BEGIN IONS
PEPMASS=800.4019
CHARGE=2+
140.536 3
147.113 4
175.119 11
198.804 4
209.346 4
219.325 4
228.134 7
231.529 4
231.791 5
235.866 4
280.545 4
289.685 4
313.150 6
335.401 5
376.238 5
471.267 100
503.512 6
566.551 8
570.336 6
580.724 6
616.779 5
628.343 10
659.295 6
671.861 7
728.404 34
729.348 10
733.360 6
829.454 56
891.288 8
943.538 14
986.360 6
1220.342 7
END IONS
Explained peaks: 175.119 y1, 471.267 y4, 570.336 y5, 728.404 y7, 829.454 y8, 313.150 int. PSQ
Suggested sequence: EESPSQLTSAVPAQR (probable, 90%)
Molecular formula: C66H110N20O26
Monoisotopic mass: 1598.7900 Da
Backbone bonds with an ion: 5 of 14
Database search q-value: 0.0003
From protein: Pleckstrin homology domain containing, family G (with RhoGef domain) member 1 (Plekhg1, A0A5F8MPP0)
Protein positions: 566-580
Organism: Mus musculus
Observed mass: 1598.789 Da
Stretches of unproven order: E1-L7, S9-A10, P12-Q14

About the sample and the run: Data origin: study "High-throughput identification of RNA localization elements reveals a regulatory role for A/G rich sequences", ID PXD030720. Organism(s): Mus musculus. Sample details: material: RNA pull-down eluate from differentiated neuronal cell lysate; extract: desthiobiotinylated RNA affinity purification. Enzymatic digestion was performed using trypsin. Tandem mass spectra were obtained on Q Exactive HF. Multiply charged fragments may be listed at their singly charged m/z, since the data were charge-deconvoluted.